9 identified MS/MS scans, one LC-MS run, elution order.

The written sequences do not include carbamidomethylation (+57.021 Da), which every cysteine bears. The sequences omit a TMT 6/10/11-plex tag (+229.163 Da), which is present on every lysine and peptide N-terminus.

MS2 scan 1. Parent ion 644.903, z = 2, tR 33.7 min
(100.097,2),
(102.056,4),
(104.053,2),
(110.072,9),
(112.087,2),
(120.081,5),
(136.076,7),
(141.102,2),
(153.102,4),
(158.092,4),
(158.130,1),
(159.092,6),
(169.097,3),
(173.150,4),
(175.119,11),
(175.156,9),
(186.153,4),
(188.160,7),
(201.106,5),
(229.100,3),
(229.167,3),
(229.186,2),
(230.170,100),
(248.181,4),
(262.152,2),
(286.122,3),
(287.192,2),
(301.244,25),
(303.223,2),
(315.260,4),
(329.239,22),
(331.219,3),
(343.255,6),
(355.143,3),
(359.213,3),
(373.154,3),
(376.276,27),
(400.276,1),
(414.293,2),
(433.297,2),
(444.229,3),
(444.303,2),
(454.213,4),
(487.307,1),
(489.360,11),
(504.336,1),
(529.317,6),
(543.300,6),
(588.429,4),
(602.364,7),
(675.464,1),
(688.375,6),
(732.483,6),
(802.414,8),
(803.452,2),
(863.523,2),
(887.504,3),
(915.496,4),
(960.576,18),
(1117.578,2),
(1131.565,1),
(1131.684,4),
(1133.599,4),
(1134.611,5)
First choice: VPMGSVIK (confidence 0.99)
Monoisotopic mass: 1287.7990 Da
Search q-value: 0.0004
Protein match: Amine oxidase [flavin-containing] (mao, Q6NSN2)
Protein positions: 290-297
Interpreted peaks:
- 230.170: tag ion
- 376.276: y1
- 301.244: a1
- 329.239: b1
- 960.576: y7
- 489.360: y2
- 732.483: y5
- 588.429: y3
- 373.154: int(PMGS)
- 286.122: int(PMG)
- 863.523: y6
- 104.053: Imm-M
- 675.464: y4

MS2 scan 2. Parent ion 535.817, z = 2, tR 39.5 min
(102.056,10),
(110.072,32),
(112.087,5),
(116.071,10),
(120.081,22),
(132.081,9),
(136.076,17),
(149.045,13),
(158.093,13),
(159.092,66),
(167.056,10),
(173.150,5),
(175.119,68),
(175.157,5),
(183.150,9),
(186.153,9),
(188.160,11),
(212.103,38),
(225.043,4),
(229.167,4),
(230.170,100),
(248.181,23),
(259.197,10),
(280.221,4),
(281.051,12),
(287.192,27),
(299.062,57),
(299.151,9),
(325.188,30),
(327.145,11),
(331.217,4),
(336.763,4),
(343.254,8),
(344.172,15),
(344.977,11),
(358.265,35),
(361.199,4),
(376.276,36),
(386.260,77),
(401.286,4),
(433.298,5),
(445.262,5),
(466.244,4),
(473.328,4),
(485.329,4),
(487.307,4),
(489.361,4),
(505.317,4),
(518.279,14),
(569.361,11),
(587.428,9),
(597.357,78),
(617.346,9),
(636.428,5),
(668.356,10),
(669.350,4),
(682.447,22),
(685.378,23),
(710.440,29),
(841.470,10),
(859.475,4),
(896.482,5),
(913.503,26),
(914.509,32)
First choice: GVPNLWR (confidence 0.98)
Monoisotopic mass: 1069.6236 Da
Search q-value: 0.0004
Protein match: Cytochrome b-c1 complex subunit 8 (uqcrq, F1QEJ5)
Protein positions: 34-40
Interpreted peaks:
- 230.170: tag ion
- 597.357: b4
- 386.260: b2
- 175.119: y1
- 159.092: Imm-W
- 358.265: a2
- 325.188: int(PNL)
- 710.440: b5
- 287.192: b1
- 685.378: y5
- 682.447: a5
- 344.172: y2-NH3
- 158.093: y1-NH3
- 569.361: a4
- 668.356: y5-NH3
- 259.197: a1
- 112.087: Imm-R-NH3
- 361.199: y2

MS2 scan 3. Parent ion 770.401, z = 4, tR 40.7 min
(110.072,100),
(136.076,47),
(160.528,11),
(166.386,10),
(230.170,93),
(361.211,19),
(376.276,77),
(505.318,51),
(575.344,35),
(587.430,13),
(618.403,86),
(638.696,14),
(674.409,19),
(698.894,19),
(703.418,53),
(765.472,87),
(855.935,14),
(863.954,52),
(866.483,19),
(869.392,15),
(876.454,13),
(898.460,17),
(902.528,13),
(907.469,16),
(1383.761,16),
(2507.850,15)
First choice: KIEESYSTNTDSYAEHFIEK (confidence 0.90)
Monoisotopic mass: 3077.5802 Da
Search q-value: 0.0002
Protein match: Basigin (bsg, A0A0R4ICR8)
Protein positions: 180-199
Interpreted peaks:
- 110.072: Imm-H
- 230.170: tag ion
- 765.472: y4
- 618.403: y3
- 376.276: y1
- 863.954: b11^2
- 505.318: y2
- 136.076: Imm-Y
- 698.894: b8^2
- 898.460: b12-H2O^2
- 907.469: b12^2
- 902.528: y5
- 587.430: b1

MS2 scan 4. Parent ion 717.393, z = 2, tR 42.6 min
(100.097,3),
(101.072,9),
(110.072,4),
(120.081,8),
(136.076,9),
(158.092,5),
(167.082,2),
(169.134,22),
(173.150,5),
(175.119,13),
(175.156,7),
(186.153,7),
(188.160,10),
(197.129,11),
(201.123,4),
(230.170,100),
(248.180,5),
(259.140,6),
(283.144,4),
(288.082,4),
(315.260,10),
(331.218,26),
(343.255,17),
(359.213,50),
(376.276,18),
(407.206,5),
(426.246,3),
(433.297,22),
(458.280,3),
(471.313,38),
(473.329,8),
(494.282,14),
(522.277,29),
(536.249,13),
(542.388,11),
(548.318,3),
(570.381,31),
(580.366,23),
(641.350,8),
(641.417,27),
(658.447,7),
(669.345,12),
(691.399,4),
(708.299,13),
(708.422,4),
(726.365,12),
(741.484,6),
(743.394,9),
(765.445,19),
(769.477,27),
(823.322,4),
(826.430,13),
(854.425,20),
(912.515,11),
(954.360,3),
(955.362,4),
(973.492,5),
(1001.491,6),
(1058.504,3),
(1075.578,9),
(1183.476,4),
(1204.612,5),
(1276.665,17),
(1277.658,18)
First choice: EYFGQFGK (confidence 0.99)
Monoisotopic mass: 1432.7756 Da
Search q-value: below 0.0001
Protein match: Heterogeneous nuclear ribonucleoprotein A1a isoform X1 (hnrnpa1a, A0A8M9QHJ0)
Protein positions: 147-154
Interpreted peaks:
- 230.170: tag ion
- 359.213: b1
- 522.277: b2
- 331.218: a1
- 580.366: y3
- 433.297: y2
- 854.425: b5
- 765.445: y5
- 376.276: y1
- 494.282: a2
- 826.430: a5
- 669.345: b3
- 726.365: b4
- 912.515: y6
- 136.076: Imm-Y
- 101.072: Imm-Q
- 1075.578: y7
- 641.350: a3
- 120.081: Imm-F
- 1001.491: b6
- 973.492: a6
- 708.422: y4
- 691.399: y4-NH3
Probably co-isolated: IQVAQPVVEMDGDEMTR, charge 3, m/z 716.36; its peaks: y1 175.119, y3 407.206, b2 471.313, y4 536.249, b3 570.381, b4 641.417, y6 708.299, b5 769.477, y7 823.322, y8 954.360

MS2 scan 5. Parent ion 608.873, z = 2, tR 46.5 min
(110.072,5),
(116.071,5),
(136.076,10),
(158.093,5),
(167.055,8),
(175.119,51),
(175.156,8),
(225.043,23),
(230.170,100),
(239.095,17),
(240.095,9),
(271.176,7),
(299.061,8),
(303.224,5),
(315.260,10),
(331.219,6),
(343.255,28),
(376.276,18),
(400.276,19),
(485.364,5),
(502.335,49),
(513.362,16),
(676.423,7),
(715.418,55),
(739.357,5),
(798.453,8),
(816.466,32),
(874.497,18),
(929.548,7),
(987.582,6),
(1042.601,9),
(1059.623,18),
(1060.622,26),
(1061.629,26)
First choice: LGISDTLIR (confidence 0.99)
Monoisotopic mass: 1215.7390 Da
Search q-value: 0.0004
Interpreted peaks:
- 230.170: tag ion
- 715.418: b5
- 175.119: y1
- 502.335: y4
- 816.466: b6
- 343.255: b1
- 400.276: b2
- 874.497: y8
- 513.362: b3
- 315.260: a1
- 798.453: b6-H2O
- 271.176: y2-NH3
- 929.548: b7
- 485.364: a3
- 158.093: y1-NH3

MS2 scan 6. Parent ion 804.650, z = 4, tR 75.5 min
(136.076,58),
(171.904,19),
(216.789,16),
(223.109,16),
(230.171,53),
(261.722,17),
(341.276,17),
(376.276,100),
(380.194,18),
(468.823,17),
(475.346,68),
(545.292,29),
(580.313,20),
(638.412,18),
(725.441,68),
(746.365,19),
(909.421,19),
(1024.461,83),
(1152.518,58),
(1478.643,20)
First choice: WENSYDQPLNFQCPPGQSISYVK (confidence 0.90)
Monoisotopic mass: 3214.5799 Da
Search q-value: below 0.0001
Protein match: Si:dkey-14d8.6 (si:dkey-14d8.6, Q5RHW2)
Protein positions: 22-44
Interpreted peaks:
- 376.276: y1
- 1024.461: b6
- 725.441: y4
- 475.346: y2
- 1152.518: b7
- 136.076: Imm-Y
- 230.171: tag ion
- 545.292: b2
- 580.313: int(PPGQSI)
- 909.421: b5
- 746.365: b4
- 638.412: y3
- 380.194: int(PPGQ)

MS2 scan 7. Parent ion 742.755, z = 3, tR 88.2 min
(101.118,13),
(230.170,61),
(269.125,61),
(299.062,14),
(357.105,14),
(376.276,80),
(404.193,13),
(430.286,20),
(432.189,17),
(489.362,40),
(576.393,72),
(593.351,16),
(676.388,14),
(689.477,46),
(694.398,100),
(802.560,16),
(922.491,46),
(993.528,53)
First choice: VTYTPMAPGNYLISIK (confidence 0.99)
Monoisotopic mass: 2225.2536 Da
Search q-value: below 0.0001
Protein match: Filamin-A isoform X1 (flna, A0A8M3AYA1)
Protein positions: 2391-2406
Interpreted peaks:
- 694.398: b4
- 376.276: y1
- 576.393: y3
- 269.125: int(PGN)
- 230.170: tag ion
- 993.528: b7
- 689.477: y4
- 922.491: b6
- 489.362: y2
- 430.286: b2
- 432.189: int(PGNY)
- 593.351: b3
- 802.560: y5
- 676.388: b4-H2O

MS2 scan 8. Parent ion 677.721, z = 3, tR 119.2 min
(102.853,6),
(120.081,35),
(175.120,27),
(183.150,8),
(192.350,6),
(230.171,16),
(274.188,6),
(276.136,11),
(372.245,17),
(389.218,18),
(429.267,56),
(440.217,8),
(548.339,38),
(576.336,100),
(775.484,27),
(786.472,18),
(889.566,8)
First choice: AAGFPLNDQLFQLIVR (confidence 0.90)
Monoisotopic mass: 2030.1516 Da
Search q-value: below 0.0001
Protein match: Calpain small subunit 1b isoform X1 (capns1b, B3DFQ1)
Protein positions: 145-160
Interpreted peaks:
- 576.336: b4
- 429.267: b3
- 548.339: a4
- 120.081: Imm-F
- 775.484: y6
- 175.120: y1
- 389.218: int(QLF)
- 786.472: b6
- 372.245: b2
- 230.171: tag ion
- 276.136: int(FQ)
- 440.217: int(PLND)
- 274.188: y2

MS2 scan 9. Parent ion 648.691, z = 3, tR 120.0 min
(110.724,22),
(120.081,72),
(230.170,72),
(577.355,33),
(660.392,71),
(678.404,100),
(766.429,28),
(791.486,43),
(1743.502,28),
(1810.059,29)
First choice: SFLTLVQCFENK (confidence 0.90)
Monoisotopic mass: 1943.0592 Da
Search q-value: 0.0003
Protein match: Annexin (anxa2a, Q804G9)
Protein positions: 253-264
Interpreted peaks:
- 678.404: b4
- 230.170: tag ion
- 120.081: Imm-F
- 660.392: b4-H2O
- 791.486: b5
- 577.355: b3
- 766.429: y4

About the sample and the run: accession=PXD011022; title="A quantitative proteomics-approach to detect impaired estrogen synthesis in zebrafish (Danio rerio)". Source organism: Danio rerio. Recorded for this sample: material: testis; time: 21 days exposure. Peptides were produced with trypsin as the protease. Data acquired on Q Exactive.